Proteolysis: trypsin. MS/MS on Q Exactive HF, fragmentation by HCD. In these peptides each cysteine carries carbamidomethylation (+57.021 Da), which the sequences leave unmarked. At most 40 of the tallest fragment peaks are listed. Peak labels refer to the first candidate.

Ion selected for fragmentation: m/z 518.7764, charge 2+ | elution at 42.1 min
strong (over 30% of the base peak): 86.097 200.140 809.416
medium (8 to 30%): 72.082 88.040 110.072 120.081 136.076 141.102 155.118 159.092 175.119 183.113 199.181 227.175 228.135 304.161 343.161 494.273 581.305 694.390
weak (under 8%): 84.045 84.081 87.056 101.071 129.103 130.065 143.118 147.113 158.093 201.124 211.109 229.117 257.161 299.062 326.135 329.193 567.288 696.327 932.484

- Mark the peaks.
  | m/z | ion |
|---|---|
| 72.082 | Imm-V |
| 86.097 | Imm-L/I |
| 87.056 | a1 |
| 88.040 | Imm-D |
| 136.076 | Imm-Y |
| 158.093 | y1-NH3 |
| 175.119 | y1 |
| 183.113 | internal LS-H2O |
| 200.140 | a2 |
| 201.124 | internal LS |
| 211.109 | b2-NH3 |
| 228.135 | b2 |
| 229.117 | internal ID |
| 257.161 | y2-NH3 |
| 326.135 | b3-NH3 |
| 343.161 | b3 |
| 494.273 | y4 |
| 581.305 | y5 |
| 694.390 | y6 |
| 809.416 | y7 |

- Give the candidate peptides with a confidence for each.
  NIDLSGYVR - 99%

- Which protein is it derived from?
  Integral membrane protein (OGH68_11785, A0ABY6I791), residues 136 to 144.

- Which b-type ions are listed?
  b2 and b3.

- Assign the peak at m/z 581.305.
  The m/z 581.305 peak is y5, meaning the last 5 residues (SGYVR), charge 1+.

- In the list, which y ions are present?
  y1, y4, y5, y6 and y7.